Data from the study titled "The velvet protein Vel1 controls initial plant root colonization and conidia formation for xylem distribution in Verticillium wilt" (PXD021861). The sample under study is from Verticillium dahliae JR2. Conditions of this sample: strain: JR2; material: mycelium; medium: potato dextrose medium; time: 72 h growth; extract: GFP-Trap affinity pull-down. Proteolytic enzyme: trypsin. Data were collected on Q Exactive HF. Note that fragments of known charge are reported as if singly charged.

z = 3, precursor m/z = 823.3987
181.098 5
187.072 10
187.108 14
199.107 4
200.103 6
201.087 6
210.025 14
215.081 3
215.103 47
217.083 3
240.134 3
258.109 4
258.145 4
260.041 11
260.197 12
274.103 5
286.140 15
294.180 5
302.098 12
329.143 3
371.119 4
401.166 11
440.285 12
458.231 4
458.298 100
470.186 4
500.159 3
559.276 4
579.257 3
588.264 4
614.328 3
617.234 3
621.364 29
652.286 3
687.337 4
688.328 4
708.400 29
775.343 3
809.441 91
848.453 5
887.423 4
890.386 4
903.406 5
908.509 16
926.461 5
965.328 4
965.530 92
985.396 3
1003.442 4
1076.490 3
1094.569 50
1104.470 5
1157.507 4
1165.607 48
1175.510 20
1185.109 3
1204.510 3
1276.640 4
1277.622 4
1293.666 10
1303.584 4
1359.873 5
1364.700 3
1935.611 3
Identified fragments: int. PT-H2O = 181.098; int. DA = 187.072; a(2) = 187.108; int. PT = 199.107; int. AQ = 200.103; int. AE = 201.087; b(2) = 215.103; int. SE = 217.083; int. AEG = 258.109; a(3) = 258.145; y(2) = 260.197; int. ADS = 274.103; b(3) = 286.140; int. DAD = 302.098; int. QAE = 329.143; b(4) = 401.166; y(4)-H2O = 440.285; y(4) = 458.298; b(5)-H2O = 470.186; b(12)-H2O++ = 579.257; b(12)++ = 588.264; b(6) = 617.234; y(5) = 621.364; b(13)++ = 652.286; y(6) = 708.400; y(7) = 809.441; y(8) = 908.509; y(18)++ = 926.461; y(9) = 965.530; b(10) = 1003.442; a(11) = 1076.490; y(10) = 1094.569; b(11) = 1104.470; b(12)-H2O = 1157.507; y(11) = 1165.607; b(12) = 1175.510; y(12)-NH3 = 1276.640; y(12) = 1293.666; b(13) = 1303.584; y(13) = 1364.700
Proposed peptide: VDADSEGSKNTAQAEGVTSYPTIK, probability 99%
Chemical formula: C103H166N28O42 | Theoretical neutral mass: 2467.1714 Da | Precursor error: +1.1 ppm | Intensity explained: 87% | Bond coverage: 16 of 23